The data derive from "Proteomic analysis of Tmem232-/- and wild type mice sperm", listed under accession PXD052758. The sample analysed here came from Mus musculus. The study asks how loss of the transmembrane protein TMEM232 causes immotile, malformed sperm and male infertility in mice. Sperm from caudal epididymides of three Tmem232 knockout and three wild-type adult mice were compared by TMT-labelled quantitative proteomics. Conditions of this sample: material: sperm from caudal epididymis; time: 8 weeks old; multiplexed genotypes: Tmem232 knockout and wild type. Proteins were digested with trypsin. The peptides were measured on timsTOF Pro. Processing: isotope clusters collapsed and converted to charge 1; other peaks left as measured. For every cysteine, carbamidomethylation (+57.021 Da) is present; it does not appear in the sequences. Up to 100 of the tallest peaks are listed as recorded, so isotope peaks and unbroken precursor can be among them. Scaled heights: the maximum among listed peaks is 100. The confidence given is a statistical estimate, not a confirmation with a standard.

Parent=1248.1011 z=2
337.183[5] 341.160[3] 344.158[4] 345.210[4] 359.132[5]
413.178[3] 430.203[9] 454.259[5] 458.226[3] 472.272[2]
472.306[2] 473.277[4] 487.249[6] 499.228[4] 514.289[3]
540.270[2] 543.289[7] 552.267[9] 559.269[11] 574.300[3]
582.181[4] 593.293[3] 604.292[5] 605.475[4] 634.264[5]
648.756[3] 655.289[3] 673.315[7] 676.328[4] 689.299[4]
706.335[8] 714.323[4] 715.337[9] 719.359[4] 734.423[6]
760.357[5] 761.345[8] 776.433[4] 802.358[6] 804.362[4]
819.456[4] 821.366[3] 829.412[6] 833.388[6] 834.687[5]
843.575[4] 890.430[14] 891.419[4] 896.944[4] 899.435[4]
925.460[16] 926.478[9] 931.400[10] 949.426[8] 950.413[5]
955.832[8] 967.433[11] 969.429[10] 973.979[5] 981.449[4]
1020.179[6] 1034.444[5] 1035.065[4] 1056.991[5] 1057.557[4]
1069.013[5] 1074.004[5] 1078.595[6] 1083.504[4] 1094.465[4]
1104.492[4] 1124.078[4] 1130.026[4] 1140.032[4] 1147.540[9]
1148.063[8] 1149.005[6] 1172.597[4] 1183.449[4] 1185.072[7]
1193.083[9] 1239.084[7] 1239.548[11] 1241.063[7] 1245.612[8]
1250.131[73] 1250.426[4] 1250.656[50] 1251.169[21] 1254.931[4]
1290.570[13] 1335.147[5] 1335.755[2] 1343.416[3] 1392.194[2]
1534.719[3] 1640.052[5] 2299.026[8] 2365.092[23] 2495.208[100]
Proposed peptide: QVMALCTYPNLLNSPSFPEDAK, highly likely, 90%
Molecular formula: C110H171N27O35S2 | Error: +0.2 ppm | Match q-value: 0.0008
Fragment ions:
y5 559.269
y6 706.335
y8 890.430
y16 2+ 896.944
y19 2+ 1069.013
b4 430.203
b5 543.289
b7 804.362
b8 967.433
y6-NH3 689.299
b3-H2O 341.160
b4-NH3 413.178
b8-H2O 949.426
b8-NH3 950.413
parent-H2O 2+ 1239.084